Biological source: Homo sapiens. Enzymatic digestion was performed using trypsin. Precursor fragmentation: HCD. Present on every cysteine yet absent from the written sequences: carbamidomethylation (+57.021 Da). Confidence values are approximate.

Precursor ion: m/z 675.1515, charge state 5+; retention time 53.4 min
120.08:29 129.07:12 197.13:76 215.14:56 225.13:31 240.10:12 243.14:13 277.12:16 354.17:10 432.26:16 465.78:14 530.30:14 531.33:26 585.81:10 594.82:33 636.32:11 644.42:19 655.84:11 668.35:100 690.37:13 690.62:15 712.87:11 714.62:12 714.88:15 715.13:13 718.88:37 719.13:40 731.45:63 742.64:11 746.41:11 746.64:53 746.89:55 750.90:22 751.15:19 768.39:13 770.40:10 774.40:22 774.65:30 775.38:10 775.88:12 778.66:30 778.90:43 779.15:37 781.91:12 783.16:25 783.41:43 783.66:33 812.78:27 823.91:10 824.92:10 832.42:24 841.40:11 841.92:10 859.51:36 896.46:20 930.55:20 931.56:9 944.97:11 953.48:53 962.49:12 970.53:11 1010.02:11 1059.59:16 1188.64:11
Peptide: ELEQNANHPHRIEIQNIFEEAQSLVREK
Confidence in the match: 0.99
Modifications: none
Precursor error: +5.7 ppm
Intensity explained: 46%
Backbone bonds with an ion: 13 of 27
Organism: Homo sapiens
Precursor neutral mass: 3370.721 Da
Fragment assignments: 668.35 = y11 2+, 731.45 = y6, 215.14 = a2, 953.48 = b16-H2O 2+, 859.51 = y7, 594.82 = y10 2+, 225.13 = b2-H2O, 120.08 = Imm-F, 812.78 = y20 3+, 531.33 = y4, 832.42 = b14-H2O 2+, 930.55 = y8, 896.46 = b15-H2O 2+, 644.42 = y5, 432.26 = y3, 277.12 = internal-FE, 1059.59 = y9, 465.78 = y8 2+, 530.30 = y9 2+, 243.14 = b2, 781.91 = y13 2+, 775.88 = b13-H2O 2+, 962.49 = b16 2+, 1010.02 = b17-H2O 2+, 1188.64 = y10, 585.81 = y10-H2O 2+